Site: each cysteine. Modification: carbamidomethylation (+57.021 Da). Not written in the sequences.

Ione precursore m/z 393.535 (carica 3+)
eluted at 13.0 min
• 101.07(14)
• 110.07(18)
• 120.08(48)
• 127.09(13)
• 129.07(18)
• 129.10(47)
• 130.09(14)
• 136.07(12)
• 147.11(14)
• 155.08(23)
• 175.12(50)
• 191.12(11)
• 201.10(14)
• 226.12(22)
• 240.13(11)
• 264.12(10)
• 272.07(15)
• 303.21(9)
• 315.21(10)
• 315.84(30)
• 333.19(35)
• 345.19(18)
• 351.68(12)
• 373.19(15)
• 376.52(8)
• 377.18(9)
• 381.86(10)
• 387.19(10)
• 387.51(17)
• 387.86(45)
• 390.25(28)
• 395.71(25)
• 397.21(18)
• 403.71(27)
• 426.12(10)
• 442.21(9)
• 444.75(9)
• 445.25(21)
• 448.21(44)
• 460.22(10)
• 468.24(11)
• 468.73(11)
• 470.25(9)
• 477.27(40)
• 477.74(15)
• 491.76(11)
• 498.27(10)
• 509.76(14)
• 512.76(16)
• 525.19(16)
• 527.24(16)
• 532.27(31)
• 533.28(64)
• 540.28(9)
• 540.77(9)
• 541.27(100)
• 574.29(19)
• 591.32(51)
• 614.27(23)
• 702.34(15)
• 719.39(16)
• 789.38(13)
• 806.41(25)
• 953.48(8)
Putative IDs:
1) PGAFSQNSSKR | 0.99
Chemical formula: C49H79N17O17; Share of listed intensity explained: 50%; Residues the ladder does not order: N7-S8
What each peak is:
- 175.12: y1
- 303.21: y2
- 390.25: y3
- 591.32: y5
- 719.39: y6
- 806.41: y7
- 403.71: y7++
- 953.48: y8
- 512.76: y9++
- 541.27: y10++
- 155.08: b2
- 226.12: b3
- 373.19: b4
- 460.22: b5
- 574.29: y5-NH3
- 351.68: y6-NH3++
- 789.38: y7-NH3
- 468.24: y8-H2O++
- 468.73: y8-NH3++
- 532.27: y10-H2O++
- 442.21: b5-H2O
- 127.09: a2
- 345.19: a4
- 387.86: p-NH3+++
- 129.07: internal GA
- 101.07: Q immonium
- 120.08: F immonium

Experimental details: How were the ions fragmented? By HCD. The sample consists of synthetic peptides.